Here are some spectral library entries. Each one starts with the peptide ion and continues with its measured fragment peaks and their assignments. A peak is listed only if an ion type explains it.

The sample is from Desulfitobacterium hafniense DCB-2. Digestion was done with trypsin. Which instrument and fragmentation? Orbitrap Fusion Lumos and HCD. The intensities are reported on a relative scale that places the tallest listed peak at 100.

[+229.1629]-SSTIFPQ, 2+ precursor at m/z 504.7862
[244.131,100] [y2]
[618.372,62] [b4]
[147.078,40] [y1]
[590.377,32] [a4]
[120.082,23] [imm(F)]
[477.292,20] [a3]
[765.441,17] [b5]
[487.277,16] [b3-H2O]
[404.239,16] [b2]
[737.446,14] [a5]
[227.105,13] [y2-NH3]
[600.361,12] [b4-H2O]
[230.172,9] [cleaved tag]
[317.206,7] [b1]
[376.243,3] [a2]
[391.201,3] [y3]
[289.210,2] [a1]
[386.228,2] [b2-H2O]
[226.121,2] [y2-H2O]
Confidence in the match: 0.98

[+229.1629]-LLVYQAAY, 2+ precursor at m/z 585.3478
[555.412,100] [b3]
[136.077,58] [imm(Y)]
[456.342,43] [b2]
[718.476,37] [b4]
[182.083,21] [y1]
[846.535,18] [b5]
[343.258,18] [b1]
[292.132,9] [int YQ]
[230.172,9] [cleaved tag]
[101.072,8] [imm(Q)]
[527.417,7] [a3]
[690.481,5] [a4]
[315.262,5] [a1]
[253.121,4] [y2]
[818.541,4] [a5]
[917.572,4] [b6]
[428.348,3] [a2]
[115.088,2] [int AA-CO]
[200.105,1] [int QA]
[143.083,1] [int AA]
[363.169,1] [int YQA]
Confidence in the match: 0.99

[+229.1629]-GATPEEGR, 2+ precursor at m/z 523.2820
[232.142,100] [y2]
[459.280,97] [b3]
[175.120,54] [y1]
[685.377,42] [b5]
[814.422,36] [b6]
[230.172,35] [cleaved tag]
[361.186,35] [y3]
[158.093,31] [y1-NH3]
[587.282,29] [y5]
[358.231,27] [b2]
[657.382,24] [a5]
[112.088,19] [imm(R-NH3)]
[215.115,18] [y2-NH3]
[431.286,14] [a3]
Confidence in the match: 0.95

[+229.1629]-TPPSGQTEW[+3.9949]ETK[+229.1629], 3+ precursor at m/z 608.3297
[477.328,100] [y2]
[606.372,68] [y3]
[331.221,66] [b1]
[612.361,52] [b4]
[797.446,50] [b6]
[376.279,47] [y1]
[796.447,40] [y4]
[230.172,38] [cleaved tag]
[669.383,34] [b5]
[588.361,19] [y3-H2O]
[467.229,13] [int PPSGQ]
[769.448,13] [a6]
[231.100,12] [int TE]
[303.226,11] [a1]
[203.104,11] [int TE-CO]
[925.491,11] [y5]
[1027.539,11] [b8]
[213.089,10] [int TE-H2O]
[186.089,9] [int GQ]
[339.169,8] [int PPSG]
[185.094,8] [int PS]
[584.366,8] [a4]
[1026.541,7] [y6]
[907.480,7] [y5-H2O]
[428.275,7] [b2]
[898.492,6] [b7]
[282.147,6] [int PPS]
[102.056,6] [imm(E)]
[594.351,6] [b4-H2O]
[880.481,6] [b7-H2O]
[167.083,5] [int PS-H2O]
[651.373,5] [b5-H2O]
[641.388,5] [a5]
[778.437,5] [y4-H2O]
[101.072,5] [imm(Q)]
Confidence in the match: 0.90

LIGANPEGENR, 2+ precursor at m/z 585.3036
[943.428,100] [y9]
[701.326,74] [y6]
[199.182,68] [a2]
[475.229,34] [y4]
[289.164,22] [y2]
[815.369,19] [y7]
[284.199,17] [b3]
[175.120,15] [y1]
[227.177,15] [b2]
[684.300,12] [y6-NH3]
[604.273,12] [y5]
[351.167,11] [y6²⁺]
[798.343,9] [y7-NH3]
[272.137,9] [y2-NH3]
[886.406,9] [y8]
[243.111,9] [int GAN]
[227.104,7] [int PE]
[926.401,7] [y9-NH3]
[413.170,6] [int PEGE]
[1056.514,6] [y10]
[199.109,6] [int PE-CO]
[171.114,6] [int IG]
[458.202,4] [y4-NH3]
[284.126,4] [int PEG]
[527.213,4] [int PEGEN]
[242.152,4] [int IGA]
[683.315,3] [y6-H2O]
[356.196,3] [int IGAN]
[158.094,3] [y1-NH3]
[212.105,3] [int NP]
[186.089,3] [int AN]
[797.360,2] [y7-H2O]
[112.088,2] [imm(R-NH3)]
[187.073,2] [int EG]
[925.418,2] [y9-H2O]
[342.162,2] [y6-H2O²⁺]
Confidence in the match: 0.99

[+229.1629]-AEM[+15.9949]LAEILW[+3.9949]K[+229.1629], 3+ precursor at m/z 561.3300
[566.354,100] [y2]
[890.456,86] [b6]
[577.290,79] [b3]
[376.279,76] [y1]
[690.375,57] [b4]
[679.439,55] [y3]
[826.457,41] [b6-CH4SO]
[430.253,32] [b2]
[230.172,31] [cleaved tag]
[761.412,27] [b5]
[549.328,18] [y2-NH3]
[697.413,17] [b5-CH4SO]
[513.291,16] [b3-CH4SO]
[626.376,14] [b4-CH4SO]
[792.524,13] [y4]
[201.088,12] [int AE]
[662.380,11] [a4]
[1003.540,11] [b7]
[862.461,10] [a6]
[921.568,9] [y5]
[301.210,9] [b1]
[939.542,6] [b7-CH4SO]
[102.056,6] [imm(E)]
[215.141,5] [int EI-CO]
[402.258,3] [a2]
[548.344,3] [y2-H2O]
[903.554,3] [y5-H2O]
[733.417,3] [a5]
[975.544,2] [a7]
[243.136,2] [int EI]
[661.428,2] [y3-H2O]
[314.173,2] [int LAE]
Confidence in the match: 0.90